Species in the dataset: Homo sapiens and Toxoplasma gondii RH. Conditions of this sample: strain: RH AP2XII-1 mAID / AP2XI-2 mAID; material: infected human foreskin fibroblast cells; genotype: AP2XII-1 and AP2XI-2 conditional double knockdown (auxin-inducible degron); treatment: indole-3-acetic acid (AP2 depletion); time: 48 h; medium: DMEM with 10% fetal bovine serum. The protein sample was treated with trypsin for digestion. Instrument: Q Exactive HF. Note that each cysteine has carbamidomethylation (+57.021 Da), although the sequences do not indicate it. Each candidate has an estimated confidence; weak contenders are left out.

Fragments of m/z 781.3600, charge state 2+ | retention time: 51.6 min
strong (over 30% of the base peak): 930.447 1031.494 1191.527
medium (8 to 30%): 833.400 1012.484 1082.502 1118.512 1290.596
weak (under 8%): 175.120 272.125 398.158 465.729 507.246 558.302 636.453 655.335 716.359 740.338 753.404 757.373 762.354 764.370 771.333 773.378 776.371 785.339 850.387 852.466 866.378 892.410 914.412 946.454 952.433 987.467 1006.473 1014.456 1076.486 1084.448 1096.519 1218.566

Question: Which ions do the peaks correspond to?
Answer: 175.120 = y1; 776.371 = y7; 833.400 = y8; 930.447 = y9; 465.729 = y9++; 1031.494 = y10; 1191.527 = y11; 1290.596 = y12; 272.125 = b3; 507.246 = y10-H2O++

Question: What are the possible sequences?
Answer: EAAVCTPGCAAAVER (almost certain, 99%)

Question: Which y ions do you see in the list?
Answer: y1, y7, y8, y9, y10, y11 and y12.

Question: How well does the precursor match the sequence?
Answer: Compared with the calculated m/z (781.3585), the error amounts to +1.9 ppm.